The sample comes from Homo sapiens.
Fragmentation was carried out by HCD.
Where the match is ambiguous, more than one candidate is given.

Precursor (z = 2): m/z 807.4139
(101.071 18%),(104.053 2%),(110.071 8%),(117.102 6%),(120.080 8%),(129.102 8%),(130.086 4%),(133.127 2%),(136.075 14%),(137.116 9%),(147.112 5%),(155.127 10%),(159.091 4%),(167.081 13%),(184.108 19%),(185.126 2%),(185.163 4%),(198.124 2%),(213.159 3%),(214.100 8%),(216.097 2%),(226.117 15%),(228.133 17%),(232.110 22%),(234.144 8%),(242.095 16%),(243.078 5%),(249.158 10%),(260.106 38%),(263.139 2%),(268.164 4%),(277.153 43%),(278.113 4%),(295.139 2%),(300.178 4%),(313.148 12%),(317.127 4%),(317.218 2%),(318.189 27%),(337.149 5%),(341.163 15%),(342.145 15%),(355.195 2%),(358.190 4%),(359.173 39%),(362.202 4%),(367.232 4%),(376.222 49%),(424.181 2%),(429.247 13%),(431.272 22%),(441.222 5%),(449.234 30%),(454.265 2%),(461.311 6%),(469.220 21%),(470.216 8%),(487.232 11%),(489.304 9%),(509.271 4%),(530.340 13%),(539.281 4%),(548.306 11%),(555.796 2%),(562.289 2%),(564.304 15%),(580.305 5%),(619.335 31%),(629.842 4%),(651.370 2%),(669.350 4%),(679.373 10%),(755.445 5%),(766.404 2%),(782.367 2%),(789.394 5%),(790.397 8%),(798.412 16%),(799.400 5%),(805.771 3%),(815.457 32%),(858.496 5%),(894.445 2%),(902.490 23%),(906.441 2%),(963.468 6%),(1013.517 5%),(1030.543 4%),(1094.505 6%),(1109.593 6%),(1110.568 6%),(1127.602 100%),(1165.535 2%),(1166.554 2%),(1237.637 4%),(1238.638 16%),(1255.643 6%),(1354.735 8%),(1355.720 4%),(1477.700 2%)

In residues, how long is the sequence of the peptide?
15 residues long.

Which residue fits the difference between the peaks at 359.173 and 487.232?
The two peaks differ by 128.059; this matches glutamine (Q), residue mass 128.059.

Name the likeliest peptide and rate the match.
QMVQPQSPVAVSQSK - firm

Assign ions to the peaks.
- 101.071: a1+
- 104.053: immonium M
- 129.102: y1-H2O+
- 130.086: y1-NH3+
- 147.112: y1+
- 198.124: int(QP-CO)
- 216.097: int(QS)
- 226.117: int(QP)
- 228.133: int(VQ)
- 232.110: a2+
- 234.144: y2+
- 242.095: b2-H2O+
- 243.078: b2-NH3+
- 260.106: b2+
- 268.164: int(PVA)
- 295.139: int(PQS-H2O)
- 313.148: int(PQS)
- 341.163: b3-H2O+
- 342.145: b3-NH3+
- 355.195: int(SPVA)
- 359.173: b3+
- 362.202: y3+
- 367.232: int(PVAV)
- 449.234: y4+
- 454.265: int(PVAVS)
- 469.220: b4-H2O+
- 487.232: b4+
- 509.271: int(PQSPV)
- 548.306: y5+
- 555.796: y11-NH3++
- 564.304: y11++
- 580.305: int(PQSPVA)
- 619.335: y6+
- 669.350: y13-NH3++
- 798.412: precursor-H2O++
- 815.457: y8+
- 902.490: y9+
- 1013.517: y10-NH3+
- 1030.543: y10+
- 1109.593: y11-H2O+
- 1110.568: y11-NH3+
- 1127.602: y11+
- 1238.638: y12-NH3+
- 1354.735: y13+

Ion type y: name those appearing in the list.
y1, y2, y3, y4, y5, y6, y8, y9, y10, y11 and y13.

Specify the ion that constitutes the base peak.
m/z 1127.602: y11+, the last 11 residues (PQSPVAVSQSK), charge 1+.